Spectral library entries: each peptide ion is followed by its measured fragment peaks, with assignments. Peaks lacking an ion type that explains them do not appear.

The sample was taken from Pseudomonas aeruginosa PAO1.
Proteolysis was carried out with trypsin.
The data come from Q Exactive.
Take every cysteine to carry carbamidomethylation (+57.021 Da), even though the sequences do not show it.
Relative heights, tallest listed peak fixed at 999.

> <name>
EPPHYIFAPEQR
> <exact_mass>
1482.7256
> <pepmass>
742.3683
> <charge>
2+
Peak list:
(175.119, 376) y1
(199.107, 559) a2
(207.124, 856) int PH-CO
(209.091, 418) b2-H2O
(235.118, 597) int PH
(303.179, 568) y2
(443.203, 609) b4-H2O
(529.269, 752) y4
(747.370, 896) y6
(860.463, 999) y7
(1023.530, 789) y8
(1257.636, 970) y10
//
Assignment confidence: firm

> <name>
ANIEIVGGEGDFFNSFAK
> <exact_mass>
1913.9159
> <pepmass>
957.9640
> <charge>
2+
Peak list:
(186.087, 899) b2
(215.140, 122) int IE-CO
(228.135, 93) int NI
(243.134, 224) int IE
(299.170, 777) b3
(365.219, 129) y3
(411.192, 127) b4-NH3
(428.213, 788) b4
(452.251, 218) y4
(541.297, 237) b5
(566.296, 175) y5
(713.361, 197) y6
(860.438, 148) y7
(1218.551, 152) y11
(1219.554, 156) y11 iso1
(1275.558, 871) y12
(1276.563, 999) y12 iso1
(1374.636, 508) y13
//
Assignment confidence: firm

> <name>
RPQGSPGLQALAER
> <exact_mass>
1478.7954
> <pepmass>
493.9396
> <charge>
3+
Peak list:
(158.095, 121) y1-NH3
(175.119, 544) y1
(335.188, 72) y6-H2O++
(358.170, 102) y3-NH3
(375.196, 289) y3
(429.245, 119) y8++
(488.282, 357) y4
(498.276, 71) a5
(526.275, 239) b5
(559.320, 724) y5
(652.352, 71) a7
(670.352, 209) y6-NH3
(680.346, 999) b7
(687.381, 304) y6
(765.438, 271) a8
(793.438, 258) b8
//
Assignment confidence: firm